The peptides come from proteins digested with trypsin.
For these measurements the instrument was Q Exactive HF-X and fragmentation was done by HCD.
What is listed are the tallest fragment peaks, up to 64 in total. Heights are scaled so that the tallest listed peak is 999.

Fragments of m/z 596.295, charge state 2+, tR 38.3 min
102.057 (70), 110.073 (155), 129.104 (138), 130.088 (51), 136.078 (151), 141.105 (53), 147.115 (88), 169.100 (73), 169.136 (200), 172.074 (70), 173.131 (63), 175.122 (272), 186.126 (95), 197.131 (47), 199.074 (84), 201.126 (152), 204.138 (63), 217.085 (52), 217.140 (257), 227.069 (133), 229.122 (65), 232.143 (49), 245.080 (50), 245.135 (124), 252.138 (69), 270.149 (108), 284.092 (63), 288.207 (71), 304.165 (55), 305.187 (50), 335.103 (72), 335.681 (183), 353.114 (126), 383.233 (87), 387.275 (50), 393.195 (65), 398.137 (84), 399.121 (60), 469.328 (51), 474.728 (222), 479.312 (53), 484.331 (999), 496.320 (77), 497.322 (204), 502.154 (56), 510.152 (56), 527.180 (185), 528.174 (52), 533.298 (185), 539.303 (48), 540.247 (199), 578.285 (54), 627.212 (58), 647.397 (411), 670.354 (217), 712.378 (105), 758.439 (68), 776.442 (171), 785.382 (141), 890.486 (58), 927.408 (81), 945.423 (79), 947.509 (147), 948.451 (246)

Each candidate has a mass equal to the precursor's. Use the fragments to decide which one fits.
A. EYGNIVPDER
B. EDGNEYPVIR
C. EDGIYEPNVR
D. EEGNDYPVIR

Chosen: B (EDGNEYPVIR). Number of matched b and y ions: 2 for A, 9 for B, 4 for C and 5 for D.

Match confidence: high, 99%
Fragment matches: [(102.06, "a1"), (136.08, "immonium Y"), (175.12, "y1"), (217.09, "a2"), (227.07, "b2-H2O"), (245.08, "b2"), (284.09, "b3-H2O"), (288.21, "y2"), (387.28, "y3"), (398.14, "b4-H2O"), (399.12, "b4-NH3"), (484.33, "y4"), (527.18, "b5-H2O"), (647.40, "y5"), (776.44, "y6"), (890.49, "y7"), (947.51, "y8")]